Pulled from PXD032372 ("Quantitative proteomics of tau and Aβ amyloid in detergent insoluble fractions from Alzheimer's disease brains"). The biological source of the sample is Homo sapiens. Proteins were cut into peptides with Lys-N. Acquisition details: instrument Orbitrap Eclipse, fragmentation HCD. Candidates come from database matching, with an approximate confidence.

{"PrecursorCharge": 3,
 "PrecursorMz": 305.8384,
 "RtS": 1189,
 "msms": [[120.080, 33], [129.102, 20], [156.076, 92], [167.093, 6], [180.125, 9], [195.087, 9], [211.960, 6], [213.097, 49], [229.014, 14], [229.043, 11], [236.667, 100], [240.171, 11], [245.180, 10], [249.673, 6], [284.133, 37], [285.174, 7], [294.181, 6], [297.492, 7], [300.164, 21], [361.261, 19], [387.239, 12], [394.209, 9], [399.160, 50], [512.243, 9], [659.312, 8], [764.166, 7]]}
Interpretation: KKFLDAGH, secure
Mods: none; Elemental formula: C42H66N12O11; Calculated mass: 914.4974 Da; Share of listed intensity explained: 63%; Bonds covered: 7 of 7; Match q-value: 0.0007; Source protein: Protein disulfide-isomerase A3 (PDIA3, P30101); Protein positions: 288-295; Species: Homo sapiens; Neutral mass: 914.493 Da; Stretches of unproven order: none
Marked peaks: Imm-F at 120.080 | b2 2+ at 129.102 | y1 at 156.076 | y2-H2O at 195.087 | y2 at 213.097 | b2-NH3 at 240.171 | y3 at 284.133 | parent-NH3 3+ at 300.164 | b3-NH3 at 387.239 | y7 2+ at 394.209 | y4 at 399.160 | y5 at 512.243 | y6 at 659.312